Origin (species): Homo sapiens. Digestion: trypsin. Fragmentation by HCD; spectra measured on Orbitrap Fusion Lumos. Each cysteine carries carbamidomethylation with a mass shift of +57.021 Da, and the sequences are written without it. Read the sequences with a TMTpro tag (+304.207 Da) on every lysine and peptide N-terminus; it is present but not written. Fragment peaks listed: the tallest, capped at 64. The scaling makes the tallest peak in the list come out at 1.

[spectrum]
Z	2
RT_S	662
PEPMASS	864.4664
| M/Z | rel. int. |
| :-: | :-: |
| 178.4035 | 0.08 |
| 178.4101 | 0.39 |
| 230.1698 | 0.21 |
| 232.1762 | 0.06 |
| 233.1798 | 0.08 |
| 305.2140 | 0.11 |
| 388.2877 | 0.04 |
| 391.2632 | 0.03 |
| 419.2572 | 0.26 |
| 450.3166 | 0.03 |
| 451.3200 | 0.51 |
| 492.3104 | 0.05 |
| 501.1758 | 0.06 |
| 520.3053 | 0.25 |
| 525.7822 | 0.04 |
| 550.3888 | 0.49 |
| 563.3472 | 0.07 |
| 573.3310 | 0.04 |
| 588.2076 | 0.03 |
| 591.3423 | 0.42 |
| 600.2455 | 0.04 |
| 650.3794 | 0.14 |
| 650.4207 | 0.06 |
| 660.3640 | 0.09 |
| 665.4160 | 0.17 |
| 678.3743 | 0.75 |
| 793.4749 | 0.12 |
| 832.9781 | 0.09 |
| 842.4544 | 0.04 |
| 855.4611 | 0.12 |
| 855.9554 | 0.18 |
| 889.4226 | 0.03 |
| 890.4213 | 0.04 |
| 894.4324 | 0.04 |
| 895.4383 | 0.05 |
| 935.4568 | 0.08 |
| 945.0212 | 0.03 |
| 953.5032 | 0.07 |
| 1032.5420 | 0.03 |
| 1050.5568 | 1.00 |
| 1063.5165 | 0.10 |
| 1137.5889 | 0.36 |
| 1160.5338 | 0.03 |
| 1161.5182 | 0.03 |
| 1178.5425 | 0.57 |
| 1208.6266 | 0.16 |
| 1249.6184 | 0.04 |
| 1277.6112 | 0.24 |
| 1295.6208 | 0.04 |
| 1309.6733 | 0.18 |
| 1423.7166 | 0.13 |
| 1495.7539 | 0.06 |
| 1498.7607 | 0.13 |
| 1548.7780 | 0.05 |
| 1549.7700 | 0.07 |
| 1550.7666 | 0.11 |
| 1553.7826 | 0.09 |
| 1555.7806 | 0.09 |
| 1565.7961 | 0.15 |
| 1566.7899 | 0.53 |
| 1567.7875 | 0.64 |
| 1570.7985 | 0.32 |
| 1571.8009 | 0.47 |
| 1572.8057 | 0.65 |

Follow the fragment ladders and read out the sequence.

Neutral precursor mass: 1726.918 Da, from m/z 864.4664 at charge 2+.

Reading the y ions from the C-terminus, with water plus a proton (19.018) as the start:
y1 451.3200: +432.3022 = K(+304.21)
y2 550.3888: +99.0688 = V
y3 665.4160: +115.0272 = D
y4 793.4749: +128.0589 = Q
y5 953.5032: +160.0283 = C(+57.02)
y6 1050.5568: +97.0536 = P
y7 1137.5889: +87.0321 = S
y8 1208.6266: +71.0377 = A
y9 1309.6733: +101.0467 = T
Delta mass, final y ion to intact peptide (MH+): 418.25 = N with the terminal +304.21

From a start of one proton (1.007), the b ions read from the N-terminal end:
b1 419.2572: +418.2499 = N with the terminal +304.21
b2 520.3053: +101.0481 = T
b3 591.3423: +71.0370 = A
b4 678.3743: +87.0320 = S
b6 935.4568: +257.0825 = perhaps C(+57.02) + P, or E + Q (order unknown)
b7 1063.5165: +128.0597 = Q
b8 1178.5425: +115.0260 = D
b9 1277.6112: +99.0687 = V
Subtract the last b ion from the whole peptide (MH+, less water): 432.30 = K(+304.21)

matched_peptide = NTASPCQDVK; calculated_mass = 1726.917 Da.

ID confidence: 99%
Peak identities:
cleaved tag 305.2140
a1 391.2632
b1 419.2572
y1 451.3200
a2 492.3104
internal-PCQD 501.1758
b2 520.3053
y6^2+ 525.7822
y2 550.3888
a3 563.3472
b3-H2O 573.3310
b3 591.3423
internal-PCQDV 600.2455
a4 650.3794
b4-H2O 660.3640
y3 665.4160
b4 678.3743
y4 793.4749
precursor-H2O^2+ 855.4611
precursor-NH3^2+ 855.9554
b6 935.4568
y5 953.5032
y6-H2O 1032.5420
y6 1050.5568
b7 1063.5165
y7 1137.5889
b8-H2O 1160.5338
b8-NH3 1161.5182
b8 1178.5425
y8 1208.6266
a9 1249.6184
b9 1277.6112
y9 1309.6733